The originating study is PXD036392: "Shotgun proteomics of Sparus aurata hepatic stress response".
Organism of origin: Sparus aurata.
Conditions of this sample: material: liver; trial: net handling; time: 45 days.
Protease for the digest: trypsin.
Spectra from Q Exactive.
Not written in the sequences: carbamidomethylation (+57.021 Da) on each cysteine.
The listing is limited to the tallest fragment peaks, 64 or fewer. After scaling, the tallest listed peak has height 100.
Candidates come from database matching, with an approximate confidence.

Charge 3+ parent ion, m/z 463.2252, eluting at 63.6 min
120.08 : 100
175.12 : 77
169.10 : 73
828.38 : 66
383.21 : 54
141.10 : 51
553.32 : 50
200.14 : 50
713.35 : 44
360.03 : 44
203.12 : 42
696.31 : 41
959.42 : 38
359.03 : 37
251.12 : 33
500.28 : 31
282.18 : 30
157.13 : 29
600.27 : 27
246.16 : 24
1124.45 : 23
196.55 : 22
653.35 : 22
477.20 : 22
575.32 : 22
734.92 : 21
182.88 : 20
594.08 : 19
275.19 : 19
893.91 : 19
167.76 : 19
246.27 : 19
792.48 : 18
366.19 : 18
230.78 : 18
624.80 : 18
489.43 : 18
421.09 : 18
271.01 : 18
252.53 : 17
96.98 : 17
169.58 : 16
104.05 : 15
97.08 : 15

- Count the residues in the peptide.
  It has 12 residues.

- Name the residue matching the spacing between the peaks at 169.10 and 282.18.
  The separation is 113.08, consistent with leucine or isoleucine (L/I) at residue mass 113.08.

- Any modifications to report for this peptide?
  No reportable modification.

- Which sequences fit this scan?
  PAIFMDCGIHAR
ID confidence: 0.99
Alternatives: -

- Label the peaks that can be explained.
  104.05 = imm M, 120.08 = imm F, 141.10 = a2, 169.10 = b2, 175.12 = y1, 246.16 = y2, 282.18 = b3, 366.19 = y3-NH3, 383.21 = y3, 553.32 = y5, 713.35 = y6, 828.38 = y7, 959.42 = y8

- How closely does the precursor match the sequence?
  The theoretical m/z is 463.2252, which gives an error of +0.1 ppm.

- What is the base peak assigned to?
  m/z 120.08 = imm F; the immonium ion of phenylalanine.